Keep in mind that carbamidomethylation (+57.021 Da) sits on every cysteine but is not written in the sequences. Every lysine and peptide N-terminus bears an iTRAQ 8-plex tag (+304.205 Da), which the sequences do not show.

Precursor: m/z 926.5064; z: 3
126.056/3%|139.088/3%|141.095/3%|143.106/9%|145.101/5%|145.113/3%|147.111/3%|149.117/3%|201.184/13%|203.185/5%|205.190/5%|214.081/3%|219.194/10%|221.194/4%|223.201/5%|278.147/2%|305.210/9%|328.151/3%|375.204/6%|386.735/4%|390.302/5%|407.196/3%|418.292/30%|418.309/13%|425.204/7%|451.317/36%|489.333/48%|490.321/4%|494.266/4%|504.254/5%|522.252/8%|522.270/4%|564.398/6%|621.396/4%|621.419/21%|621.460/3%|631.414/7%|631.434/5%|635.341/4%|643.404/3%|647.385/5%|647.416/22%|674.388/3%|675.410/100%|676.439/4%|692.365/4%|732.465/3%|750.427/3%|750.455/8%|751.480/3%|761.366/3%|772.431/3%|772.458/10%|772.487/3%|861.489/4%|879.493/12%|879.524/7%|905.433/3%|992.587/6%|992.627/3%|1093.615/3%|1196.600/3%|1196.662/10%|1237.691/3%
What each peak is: [(305.210, "cleaved tag"), (328.151, "int(PTE)"), (390.302, "a1"), (418.292, "b1"), (425.204, "int(PPTE)"), (451.317, "y1"), (489.333, "b2"), (522.252, "int(PPPTE)"), (564.398, "y2"), (621.419, "y3"), (635.341, "int(PPPTEL)"), (647.416, "a3"), (675.410, "b3"), (732.465, "y4-H2O"), (750.455, "y4"), (772.458, "b4"), (861.489, "y5-H2O"), (879.493, "y5"), (992.587, "y6"), (1093.615, "y7"), (1196.662, "b8"), (1237.691, "y9")]
Call: IAWPPPTELGSSGSTLEEGIK - very strong
Elemental formula: C111[13C]14H201N29[15N]2O39; Calculated mass: 2776.5108 Da; Cleavages seen: 13 of 20; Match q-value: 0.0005; Source protein: LIM zinc-binding domain-containing protein (LIMA1, A0ABI8ABU0); Neutral mass: 2776.497 Da; Residues the ladder does not order: P5-E8, L9-S12, G13-S14

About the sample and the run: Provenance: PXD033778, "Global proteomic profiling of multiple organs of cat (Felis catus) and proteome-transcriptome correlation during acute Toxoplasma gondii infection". The sample is from Felis catus. Sample details: time: 7 days post-infection. Peptides were generated by digestion with trypsin. Acquisition was done on TripleTOF 5600.